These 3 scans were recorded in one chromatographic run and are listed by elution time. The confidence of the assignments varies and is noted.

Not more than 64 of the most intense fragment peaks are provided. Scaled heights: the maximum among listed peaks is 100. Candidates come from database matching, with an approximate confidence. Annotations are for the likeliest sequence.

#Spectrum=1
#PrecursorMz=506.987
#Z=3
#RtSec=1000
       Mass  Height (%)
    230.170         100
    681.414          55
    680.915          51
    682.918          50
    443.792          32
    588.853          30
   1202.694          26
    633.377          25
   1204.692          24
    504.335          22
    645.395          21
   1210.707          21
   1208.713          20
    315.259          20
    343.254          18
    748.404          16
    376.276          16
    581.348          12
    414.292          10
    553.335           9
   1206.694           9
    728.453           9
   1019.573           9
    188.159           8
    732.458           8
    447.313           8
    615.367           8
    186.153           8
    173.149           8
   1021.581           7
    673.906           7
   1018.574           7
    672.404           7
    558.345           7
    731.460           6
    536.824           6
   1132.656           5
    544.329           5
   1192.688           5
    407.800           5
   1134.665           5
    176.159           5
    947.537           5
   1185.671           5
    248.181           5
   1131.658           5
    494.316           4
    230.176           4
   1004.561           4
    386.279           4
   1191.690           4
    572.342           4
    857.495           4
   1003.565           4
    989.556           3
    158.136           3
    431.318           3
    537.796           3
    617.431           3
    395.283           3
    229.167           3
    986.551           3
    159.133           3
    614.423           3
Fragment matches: 376.276 is y1 +K[TMT6plex], 447.313 is y2 +A, 633.377 is y4 +AD, 748.404 is y5 +D, 553.335 is y6^2 +K[TMT6plex], 414.292 is b2 +[TMT6plex]-AL, 386.279 is b3^2 +K[TMT6plex], 443.792 is b4^2 +D, 536.824 is b6^2 +AD, 572.342 is b7^2 +A, 544.329 is y3-18, 615.367 is y4-18, 230.170 is whole tag
Interpretation: [TMT6plex]-ALK[TMT6plex]DADAK[TMT6plex]
Confidence: fair, 65%
Alternative assignments: [TMT6plex]-LAK[TMT6plex]DADAK[TMT6plex] [speculative, 10%]
The peaks leave doubt about the order of one residue pair.

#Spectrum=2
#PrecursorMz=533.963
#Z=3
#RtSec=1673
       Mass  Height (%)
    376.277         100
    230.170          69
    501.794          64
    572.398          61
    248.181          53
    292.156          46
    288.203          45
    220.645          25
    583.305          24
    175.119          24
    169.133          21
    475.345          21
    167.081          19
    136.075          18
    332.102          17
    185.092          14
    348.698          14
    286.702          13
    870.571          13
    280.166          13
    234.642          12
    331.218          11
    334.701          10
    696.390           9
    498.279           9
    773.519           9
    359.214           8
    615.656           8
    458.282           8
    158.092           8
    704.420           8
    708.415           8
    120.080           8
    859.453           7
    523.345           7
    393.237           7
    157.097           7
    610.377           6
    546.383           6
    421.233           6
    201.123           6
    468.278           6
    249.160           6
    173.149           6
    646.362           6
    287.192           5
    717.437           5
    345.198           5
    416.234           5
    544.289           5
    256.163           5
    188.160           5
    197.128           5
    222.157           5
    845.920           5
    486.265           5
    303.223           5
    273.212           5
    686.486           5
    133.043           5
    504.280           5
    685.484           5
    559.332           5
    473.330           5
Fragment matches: none
Interpretation: no reliable match

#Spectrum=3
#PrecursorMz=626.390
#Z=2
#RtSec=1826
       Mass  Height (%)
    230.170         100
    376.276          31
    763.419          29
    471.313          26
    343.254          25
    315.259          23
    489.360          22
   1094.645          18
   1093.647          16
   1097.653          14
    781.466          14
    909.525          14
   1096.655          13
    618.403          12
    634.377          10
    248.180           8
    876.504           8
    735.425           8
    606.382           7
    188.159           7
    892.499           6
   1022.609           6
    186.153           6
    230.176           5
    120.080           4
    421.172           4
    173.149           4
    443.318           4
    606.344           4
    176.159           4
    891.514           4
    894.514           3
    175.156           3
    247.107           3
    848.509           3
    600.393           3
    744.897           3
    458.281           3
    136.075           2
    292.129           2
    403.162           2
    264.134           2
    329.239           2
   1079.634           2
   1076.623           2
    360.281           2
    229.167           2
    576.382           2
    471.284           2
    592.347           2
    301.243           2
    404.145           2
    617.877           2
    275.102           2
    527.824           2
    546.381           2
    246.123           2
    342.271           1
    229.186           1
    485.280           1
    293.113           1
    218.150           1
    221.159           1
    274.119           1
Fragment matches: none
Interpretation: unknown

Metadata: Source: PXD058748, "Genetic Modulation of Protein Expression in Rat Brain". The biological source of the sample is Rattus norvegicus. The peptides result from digestion with trypsin. Fragmentation by HCD; spectra measured on Orbitrap Fusion.